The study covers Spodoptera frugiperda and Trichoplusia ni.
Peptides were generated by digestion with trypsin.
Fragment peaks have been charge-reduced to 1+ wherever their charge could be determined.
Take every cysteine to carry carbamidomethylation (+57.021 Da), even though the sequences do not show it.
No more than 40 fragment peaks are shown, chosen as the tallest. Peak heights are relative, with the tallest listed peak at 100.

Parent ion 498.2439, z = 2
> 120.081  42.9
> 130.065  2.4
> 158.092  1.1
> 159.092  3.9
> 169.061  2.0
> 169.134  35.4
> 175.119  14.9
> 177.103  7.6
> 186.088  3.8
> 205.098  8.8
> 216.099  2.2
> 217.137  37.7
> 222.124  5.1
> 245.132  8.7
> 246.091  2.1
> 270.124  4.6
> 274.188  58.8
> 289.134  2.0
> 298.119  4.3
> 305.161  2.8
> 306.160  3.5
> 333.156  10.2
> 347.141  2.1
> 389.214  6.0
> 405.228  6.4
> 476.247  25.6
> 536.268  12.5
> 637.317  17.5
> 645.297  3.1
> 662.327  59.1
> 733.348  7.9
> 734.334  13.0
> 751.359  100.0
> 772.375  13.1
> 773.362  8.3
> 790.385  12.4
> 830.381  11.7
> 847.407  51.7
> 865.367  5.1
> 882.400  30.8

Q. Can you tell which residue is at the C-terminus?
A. Arginine, written R.

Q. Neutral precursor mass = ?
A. Mass (neutral) 994.473 Da, computed as (m/z − 1.00728) × 2.

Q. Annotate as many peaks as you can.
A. y1 at 175.119, y2 at 306.160, y3 at 405.228, y4 at 536.268, y5 at 637.317, y6 at 751.359, y7 at 882.400, b2 at 245.132, y1-NH3 at 158.092, y2-NH3 at 289.134, y6-H2O at 733.348, y6-NH3 at 734.334, y7-NH3 at 865.367, a2 at 217.137, internal NT at 216.099, internal MN at 246.091, internal MNT at 347.141

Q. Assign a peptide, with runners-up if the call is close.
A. LMNTMVMR (prob. 0.99)

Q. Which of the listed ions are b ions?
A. b2.

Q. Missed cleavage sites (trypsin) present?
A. No site was missed.

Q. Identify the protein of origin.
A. SFRICE_013161 (LOC118272159, A0A2H1WYR5, Spodoptera frugiperda), residues 174 to 181 (shared; other genes: 1).